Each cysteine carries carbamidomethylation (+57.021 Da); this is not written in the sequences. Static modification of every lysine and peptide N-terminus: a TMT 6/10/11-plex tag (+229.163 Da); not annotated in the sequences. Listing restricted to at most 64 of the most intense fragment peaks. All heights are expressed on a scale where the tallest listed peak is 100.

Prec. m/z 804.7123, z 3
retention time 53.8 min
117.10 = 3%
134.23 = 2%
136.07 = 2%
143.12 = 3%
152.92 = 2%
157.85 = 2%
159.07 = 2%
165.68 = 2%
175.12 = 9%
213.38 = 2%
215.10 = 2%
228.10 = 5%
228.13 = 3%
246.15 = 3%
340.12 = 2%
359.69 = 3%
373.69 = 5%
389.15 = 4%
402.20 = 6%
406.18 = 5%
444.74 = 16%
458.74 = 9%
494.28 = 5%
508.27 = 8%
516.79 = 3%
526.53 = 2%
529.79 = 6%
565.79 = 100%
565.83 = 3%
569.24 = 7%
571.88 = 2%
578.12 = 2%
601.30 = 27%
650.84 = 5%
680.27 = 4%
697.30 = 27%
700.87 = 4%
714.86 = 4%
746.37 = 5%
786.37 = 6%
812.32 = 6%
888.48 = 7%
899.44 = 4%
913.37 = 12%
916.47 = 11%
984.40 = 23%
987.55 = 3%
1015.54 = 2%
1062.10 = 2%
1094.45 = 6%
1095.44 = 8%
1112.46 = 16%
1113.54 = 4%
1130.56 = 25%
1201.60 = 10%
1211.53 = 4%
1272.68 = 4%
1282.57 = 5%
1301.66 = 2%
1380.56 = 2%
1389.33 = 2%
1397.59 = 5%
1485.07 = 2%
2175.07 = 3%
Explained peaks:
- b8²⁺, 565.79
- y5, 697.30
- b9²⁺, 601.30
- b8, 1130.56
- y8, 984.40
- y9, 1112.46
- y7, 913.37
- b6, 916.47
- b9, 1201.60
- y1, 175.12
- b6²⁺, 458.74
- y9-NH3, 1095.44
- b7²⁺, 508.27
- y4, 569.24
- a6, 888.48
- y6, 812.32
- y9-H2O, 1094.45
- b5-NH3, 786.37
- b5²⁺, 402.20
- b4, 746.37
- y12, 1397.59
- y3, 406.18
- y11, 1282.57
- b4²⁺, 373.69
- b10²⁺, 650.84
- y3-NH3, 389.15
- y5-NH3, 680.27
- b11²⁺, 714.86
- b6-NH3, 899.44
- b8-NH3, 1113.54
- y10, 1211.53
- y2, 246.15
- int(VQ), 228.13
- a7, 987.55
- int(VD), 215.10
- b7, 1015.54
- y12-NH3, 1380.56
- imm(Y), 136.07
Candidates, best first:
#1 RCAEGLVDAVQATDQYCAR, 0.99
Theoretical neutral mass: 2411.1525 Da
Mass error: -15.5 ppm
Matched intensity: 82%
Measured neutral mass: 2411.115 Da
Order taken from the database: R1-E4

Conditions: The biological material was derived from Mus musculus. Experimental condition: run type: fraction series; material: striatum; mixed conditions: vehicle + L-dopa and sitagliptin + L-dopa; fraction: fraction 11. Protease: trypsin. The instrument was Orbitrap Exploris 240, and the fragmentation method was HCD.